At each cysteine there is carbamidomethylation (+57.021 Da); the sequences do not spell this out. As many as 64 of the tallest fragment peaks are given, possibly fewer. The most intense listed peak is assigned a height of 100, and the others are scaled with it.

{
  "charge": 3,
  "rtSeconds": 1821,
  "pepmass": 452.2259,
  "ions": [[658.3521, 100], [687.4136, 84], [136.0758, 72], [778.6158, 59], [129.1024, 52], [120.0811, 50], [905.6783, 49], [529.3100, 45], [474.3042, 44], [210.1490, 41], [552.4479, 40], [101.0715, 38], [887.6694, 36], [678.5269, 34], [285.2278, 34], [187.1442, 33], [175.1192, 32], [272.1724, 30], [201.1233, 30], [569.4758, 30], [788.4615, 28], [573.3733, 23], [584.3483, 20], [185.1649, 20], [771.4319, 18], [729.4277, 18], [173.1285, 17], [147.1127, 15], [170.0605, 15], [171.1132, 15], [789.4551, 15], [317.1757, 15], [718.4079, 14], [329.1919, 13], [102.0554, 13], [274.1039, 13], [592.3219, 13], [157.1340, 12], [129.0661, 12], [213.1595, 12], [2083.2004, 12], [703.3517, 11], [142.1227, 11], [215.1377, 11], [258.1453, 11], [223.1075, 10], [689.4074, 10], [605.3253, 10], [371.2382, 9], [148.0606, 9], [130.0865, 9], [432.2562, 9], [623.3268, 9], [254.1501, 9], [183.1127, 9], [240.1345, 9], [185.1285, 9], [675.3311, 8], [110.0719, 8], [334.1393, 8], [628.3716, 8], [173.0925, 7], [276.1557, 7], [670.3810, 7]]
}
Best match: YSDAFIPEKER (strong)
Modified residues: none
Calculated mass: 1353.6565 Da
Precursor error: -0.4 ppm
Explained intensity: 21%
Backbone bonds with an ion: 4 of 10
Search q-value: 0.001
Protein's organism: Candida albicans
Order not fixed by the main ion series: Y1-F5, P7-E8, K9-E10
Fragment assignments: 175.1192 (y1+), 432.2562 (y3+), 658.3521 (y5+), 771.4319 (y6+), 223.1075 (a2+), 102.0554 (imm(E)), 120.0811 (imm(F)), 136.0758 (imm(Y))

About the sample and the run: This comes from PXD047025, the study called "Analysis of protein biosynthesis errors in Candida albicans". The biological material was derived from Candida albicans. Conditions of this sample: strain: T0; genotype: wild type; material: cells; medium: YPD; time: exponential phase (OD 1.0-1.5). Enzyme used for proteolysis: trypsin. Run on Q Exactive.